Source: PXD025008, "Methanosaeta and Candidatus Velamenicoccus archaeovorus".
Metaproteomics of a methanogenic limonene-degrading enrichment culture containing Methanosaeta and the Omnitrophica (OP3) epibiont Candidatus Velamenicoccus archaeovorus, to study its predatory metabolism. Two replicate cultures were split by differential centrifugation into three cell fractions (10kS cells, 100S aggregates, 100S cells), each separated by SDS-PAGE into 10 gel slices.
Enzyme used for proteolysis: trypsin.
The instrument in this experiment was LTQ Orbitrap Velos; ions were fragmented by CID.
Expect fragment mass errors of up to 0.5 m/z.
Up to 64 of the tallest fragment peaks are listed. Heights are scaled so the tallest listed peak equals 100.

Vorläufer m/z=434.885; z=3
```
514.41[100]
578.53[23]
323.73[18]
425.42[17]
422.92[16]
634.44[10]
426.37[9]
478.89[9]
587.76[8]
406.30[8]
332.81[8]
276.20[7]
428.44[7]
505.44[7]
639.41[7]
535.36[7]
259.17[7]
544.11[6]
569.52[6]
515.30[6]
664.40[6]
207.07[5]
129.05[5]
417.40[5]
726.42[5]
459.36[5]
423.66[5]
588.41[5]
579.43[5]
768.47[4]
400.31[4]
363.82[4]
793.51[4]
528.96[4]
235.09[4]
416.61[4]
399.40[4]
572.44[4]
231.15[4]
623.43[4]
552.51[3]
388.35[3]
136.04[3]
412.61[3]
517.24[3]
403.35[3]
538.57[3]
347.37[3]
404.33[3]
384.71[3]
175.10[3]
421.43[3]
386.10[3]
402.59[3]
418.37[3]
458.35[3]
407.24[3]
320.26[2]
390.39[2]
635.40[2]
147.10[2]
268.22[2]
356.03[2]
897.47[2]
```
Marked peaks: 514.41 y8²⁺, 578.53 y9²⁺, 323.73 y5-H2O²⁺, 478.89 y7²⁺, 406.30 y3, 332.81 y5²⁺, 276.20 b2, 639.41 b5, 535.36 y4, 664.40 y5, 768.47 b6, 793.51 y6, 136.04 Imm-Y, 347.37 b3, 384.71 b6²⁺, 407.24 y3 isotope, 320.26 b5²⁺, 147.10 y1, 897.47 b7
Proposed sequence: FKAYEEEMKK (prob. 99%)
Modifications: none
Molecular formula: C59H91N13O18S
Intensity explained: 50%
Bond coverage: 8 of 9